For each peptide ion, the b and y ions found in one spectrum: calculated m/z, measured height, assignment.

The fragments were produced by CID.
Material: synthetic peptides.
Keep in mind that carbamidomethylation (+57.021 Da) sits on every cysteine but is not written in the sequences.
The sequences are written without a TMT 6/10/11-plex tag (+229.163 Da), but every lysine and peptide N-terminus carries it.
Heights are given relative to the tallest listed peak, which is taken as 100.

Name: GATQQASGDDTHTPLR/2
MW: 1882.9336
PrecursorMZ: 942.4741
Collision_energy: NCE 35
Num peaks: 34
287.192 3 b1
358.229 8 b2
385.256 7 y3
459.276 4 b3
477.736 3 y8²⁺
486.303 10 y4
587.335 21 b4
623.362 3 y5
649.310 4 y12²⁺
699.826 7 b12²⁺
713.339 4 y13²⁺
715.394 21 b5
724.410 86 y6
750.350 8 b13²⁺
763.863 4 y14²⁺
786.431 12 b6
799.382 8 y15²⁺
839.437 55 y7
855.418 15 b15²⁺
873.463 32 b7
930.484 1 b8
954.464 3 y8
1011.485 8 y9
1045.511 49 b9
1098.517 15 y10
1160.538 100 b10
1169.555 15 y11
1261.586 8 b11
1297.613 10 y12
1398.645 11 b12
1425.672 4 y13
1499.692 11 b13
1597.756 8 y15
1709.829 10 b15

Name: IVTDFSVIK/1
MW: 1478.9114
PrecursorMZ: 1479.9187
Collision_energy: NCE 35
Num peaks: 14
442.323 3 b2
489.360 16 y2
543.370 5 b3
588.428 10 y3
658.397 58 b4
675.460 14 y4
805.466 30 b5
822.529 71 y5
892.498 49 b6
937.556 13 y6
991.566 62 b7
1038.603 22 y7
1104.650 100 b8
1137.672 32 y8

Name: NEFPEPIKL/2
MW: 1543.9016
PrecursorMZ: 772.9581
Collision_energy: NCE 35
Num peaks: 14
473.256 76 b2
489.360 24 y2
602.444 5 y3
620.324 69 b3
699.497 84 y4
707.411 32 b8²⁺
717.377 14 b4
828.539 6 y5
846.419 45 b5
925.592 100 y6
943.472 2 b6
1056.556 13 b7
1072.660 42 y7
1201.703 8 y8

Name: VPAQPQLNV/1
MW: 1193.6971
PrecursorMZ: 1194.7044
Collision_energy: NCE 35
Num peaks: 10
426.291 1 b2
497.328 7 b3
570.325 45 y5
625.387 68 b4
698.383 5 y6
722.440 1 b5
850.498 20 b6
866.473 100 y8
963.582 31 b7
1077.625 32 b8

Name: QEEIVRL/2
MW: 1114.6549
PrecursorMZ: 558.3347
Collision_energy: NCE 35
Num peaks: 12
288.203 5 y2
315.203 1 y5²⁺
358.229 22 b1
387.271 17 y3
487.271 44 b2
492.787 100 b6²⁺
500.355 59 y4
616.314 93 b3
629.398 36 y5
729.398 82 b4
758.441 32 y6
828.466 63 b5

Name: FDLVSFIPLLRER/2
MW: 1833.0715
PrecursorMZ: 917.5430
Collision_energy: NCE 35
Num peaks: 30
304.162 2 y2
377.239 14 b1
392.245 1 y6²⁺
460.263 2 y3
492.266 100 b2
522.322 1 y8²⁺
565.838 1 y9²⁺
573.347 2 y4
605.350 33 b3
671.914 68 y11²⁺
686.431 3 y5
704.418 35 b4
729.427 13 y12²⁺
765.966 12 b11²⁺
783.484 32 y6
791.450 41 b5
830.487 45 b12²⁺
896.568 32 y7
938.518 25 b6
1043.636 31 y8
1051.603 45 b7
1130.668 19 y9
1148.655 2 b8
1229.736 9 y10
1261.739 4 b9
1342.821 39 y11
1374.823 3 b10
1457.848 4 y12
1530.925 3 b11
1659.967 24 b12

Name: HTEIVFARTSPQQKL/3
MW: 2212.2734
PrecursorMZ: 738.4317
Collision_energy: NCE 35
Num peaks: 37
299.163 2 b3²⁺
309.213 11 y3²⁺
355.705 6 b4²⁺
367.229 14 b1
405.240 3 b5²⁺
421.768 19 y5²⁺
465.285 2 y6²⁺
468.277 6 b2
478.774 5 b6²⁺
489.360 9 y2
514.292 3 b7²⁺
515.808 2 y7²⁺
592.343 14 b8²⁺
593.859 5 y8²⁺
597.319 23 b3
617.418 14 y3
629.377 2 y9²⁺
642.867 3 b9²⁺
686.383 11 b10²⁺
702.912 11 y10²⁺
710.403 25 b4
745.477 3 y4
752.446 9 y11²⁺
798.938 8 b12²⁺
809.472 55 b5
842.530 38 y5
862.968 8 b13²⁺
873.509 31 y13²⁺
924.033 100 y14²⁺
929.562 16 y6
956.540 9 b6
1027.577 28 b7
1030.609 64 y7
1041.597 3 b14²⁺
1186.711 2 y8
1257.748 3 y9
1404.816 2 y10

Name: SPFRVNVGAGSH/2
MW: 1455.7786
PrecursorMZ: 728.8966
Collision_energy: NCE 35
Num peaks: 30
243.109 3 y2
300.130 6 y3
317.202 26 b1
371.167 1 y4
414.255 3 b2
428.189 21 y5
448.738 3 y9²⁺
465.772 4 b6²⁺
515.306 7 b7²⁺
522.273 4 y10²⁺
527.257 11 y6
543.817 7 b8²⁺
561.323 4 b3
570.799 14 y11²⁺
579.335 21 b9²⁺
607.846 16 b10²⁺
641.300 19 y7
651.362 100 b11²⁺
717.424 9 b4
740.369 4 y8
816.493 19 b5
896.470 3 y9
930.536 14 b6
1029.604 19 b7
1043.538 4 y10
1086.626 7 b8
1140.591 44 y11
1157.663 13 b9
1214.684 11 b10
1301.716 47 b11

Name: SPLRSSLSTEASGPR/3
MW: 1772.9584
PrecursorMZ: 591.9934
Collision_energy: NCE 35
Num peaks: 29
175.119 9 y1
317.202 23 b1
329.193 9 y3
342.224 41 b4²⁺
385.740 9 b5²⁺
402.696 23 y8²⁺
416.225 14 y4
429.256 36 b6²⁺
459.238 5 y9²⁺
485.798 14 b7²⁺
487.262 100 y5
527.339 27 b3
529.314 14 b8²⁺
546.270 5 y11²⁺
579.838 64 b9²⁺
616.305 27 y6
644.359 86 b10²⁺
679.878 59 b11²⁺
680.863 9 y13²⁺
717.353 27 y7
723.393 55 b12²⁺
729.389 64 y14²⁺
751.904 91 b13²⁺
800.431 36 b14²⁺
804.385 55 y8
857.504 5 b6
917.469 14 y9
1004.501 9 y10
1091.533 18 y11